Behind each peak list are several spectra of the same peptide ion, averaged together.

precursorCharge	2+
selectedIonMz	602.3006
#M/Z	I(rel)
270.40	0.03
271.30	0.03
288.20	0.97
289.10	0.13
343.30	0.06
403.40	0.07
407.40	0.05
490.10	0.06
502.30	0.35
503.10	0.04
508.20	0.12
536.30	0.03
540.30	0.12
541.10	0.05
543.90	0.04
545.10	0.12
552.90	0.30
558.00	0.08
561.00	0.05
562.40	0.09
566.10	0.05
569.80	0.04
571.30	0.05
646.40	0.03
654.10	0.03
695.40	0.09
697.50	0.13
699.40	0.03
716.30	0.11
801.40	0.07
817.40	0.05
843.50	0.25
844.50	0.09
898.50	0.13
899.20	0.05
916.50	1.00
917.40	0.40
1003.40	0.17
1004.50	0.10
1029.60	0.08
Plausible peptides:
  VTC(cam)FVGHDIR	99%
Theoretical neutral mass: 1202.5866 Da; Share of listed intensity explained: 77%; Order not shown by the fragments: V5-G6
Interpreted peaks:
ion	m/z
y2-NH3	271.30
y2	288.20
b3-H2O	343.30
y3	403.40
b4-H2O	490.10
y8^2	502.30
b4	508.20
y4	540.30
y9-H2O^2	543.90
y9^2	552.90
b6-H2O	646.40
b7	801.40
y7	843.50
y7 iso1	844.50
b8-H2O	898.50
b8	916.50
b8 iso1	917.40
y8	1003.40
y8 iso1	1004.50
b9	1029.60

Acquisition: This sample is of Escherichia coli origin. Note that fragmentation was by CID. MS2 resolution: low (0.5 m/z tolerance).